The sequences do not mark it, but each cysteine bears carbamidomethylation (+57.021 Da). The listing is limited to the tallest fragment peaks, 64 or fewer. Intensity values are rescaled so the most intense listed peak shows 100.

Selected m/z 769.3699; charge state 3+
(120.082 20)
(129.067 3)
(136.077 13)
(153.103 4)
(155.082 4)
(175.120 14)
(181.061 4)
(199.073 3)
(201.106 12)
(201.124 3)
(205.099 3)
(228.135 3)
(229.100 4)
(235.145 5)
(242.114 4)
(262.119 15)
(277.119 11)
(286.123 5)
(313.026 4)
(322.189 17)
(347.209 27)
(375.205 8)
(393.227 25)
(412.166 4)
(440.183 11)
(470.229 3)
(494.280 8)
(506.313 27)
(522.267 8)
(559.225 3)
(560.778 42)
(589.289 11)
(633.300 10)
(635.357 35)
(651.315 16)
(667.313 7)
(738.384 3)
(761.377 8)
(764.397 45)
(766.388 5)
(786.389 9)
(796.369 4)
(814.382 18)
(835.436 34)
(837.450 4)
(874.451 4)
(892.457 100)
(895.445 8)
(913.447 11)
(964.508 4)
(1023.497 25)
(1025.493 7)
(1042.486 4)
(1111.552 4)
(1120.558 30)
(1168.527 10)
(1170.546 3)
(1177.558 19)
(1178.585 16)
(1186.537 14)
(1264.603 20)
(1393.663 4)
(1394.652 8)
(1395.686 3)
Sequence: FGGIFEYVESGPMGAEELAFR
Confidence: 0.99
Chemical formula: C106H152N24O32S; Precursor mass error: +6.7 ppm; Bonds covered: 19 of 20; Protein: Glutamate receptor ionotropic, kainate 2 (GRIK2, Q13002); Protein positions: 38-58; Organism: Homo sapiens; Neutral mass: 2305.088 Da; Order not fixed by the main ion series: F1-G2
Peak labels: 120.08 immonium F; 129.07 internal-GA; 136.08 immonium Y; 155.08 internal-GP; 175.12 y1; 201.11 internal-PM-CO; 205.10 b2; 228.14 internal-GGI; 229.10 internal-PM; 242.11 internal-SGP; 262.12 b3; 277.12 internal-FE; 286.12 internal-GPM; 322.19 y2; 347.21 a4; 375.21 b4; 393.23 y3; 440.18 internal-FEY; 494.28 a5; 506.31 y4; 522.27 b5; 560.78 y10++; 589.29 y11++; 633.30 b6-H2O; 635.36 y5; 651.32 b6; 764.40 y6; 786.39 a7; 796.37 b7-H2O; 814.38 b7; 835.44 y7; 874.45 y8-H2O; 892.46 y8; 895.45 b8-H2O; 913.45 b8; 1023.50 y9; 1042.49 b9; 1120.56 y10; 1168.53 b11-H2O; 1177.56 y11; 1186.54 b11; 1264.60 y12; 1393.66 y13

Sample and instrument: The sample comes from Homo sapiens. Protein digestion was performed with trypsin. The experiment used HCD for fragmentation.